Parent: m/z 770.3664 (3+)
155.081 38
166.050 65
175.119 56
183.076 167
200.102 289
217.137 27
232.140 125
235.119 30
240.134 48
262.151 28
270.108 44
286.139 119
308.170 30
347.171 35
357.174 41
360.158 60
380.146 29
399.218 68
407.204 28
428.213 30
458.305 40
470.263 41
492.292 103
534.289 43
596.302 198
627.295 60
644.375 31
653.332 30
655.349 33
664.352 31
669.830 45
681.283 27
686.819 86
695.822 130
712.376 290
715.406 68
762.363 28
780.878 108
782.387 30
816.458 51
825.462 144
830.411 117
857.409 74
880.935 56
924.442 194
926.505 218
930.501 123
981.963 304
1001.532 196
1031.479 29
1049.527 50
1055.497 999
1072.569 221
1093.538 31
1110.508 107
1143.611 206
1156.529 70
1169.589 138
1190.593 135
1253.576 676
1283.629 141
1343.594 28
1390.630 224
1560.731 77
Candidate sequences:
1) AQFDSTVGIHPSSAEEFVTMR - 0.99
PTMs: none | Molecular formula: C100H153N27O34S | Monoisotopic mass: 2308.0794 Da | Error: -0.9 ppm | Bonds covered: 12 of 20 | Measured neutral mass: 2308.077 Da
Annotated peaks:
175.119: y1
183.076: b2-NH3
200.102: b2
235.119: internal HP
308.170: internal GIH
347.171: b3
407.204: y3
627.295: y11 2+
686.819: y12-H2O 2+
695.822: y12 2+
780.878: y14 2+
782.387: y6
830.411: y15 2+
880.935: y16 2+
924.442: y17 2+
981.963: y18 2+
1055.497: y19 2+
1156.529: y10
1253.576: y11
1390.630: y12
1560.731: y14

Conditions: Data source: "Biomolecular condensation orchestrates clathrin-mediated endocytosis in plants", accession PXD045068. The sample derives from Arabidopsis thaliana. The study asks how the disordered TPLATE complex subunits AtEH1 and AtEH2 drive biomolecular condensation during clathrin-mediated endocytosis in plants. Proximity labelling with AtEH1 fused to TurboID in Arabidopsis cell suspension cultures identified proximal proteins, compared against a large set of TurboID experiments with unrelated baits. Recorded for this sample: strain: PSB-D; material: cell suspension culture. For digestion, trypsin was used. Spectra were acquired on Q Exactive.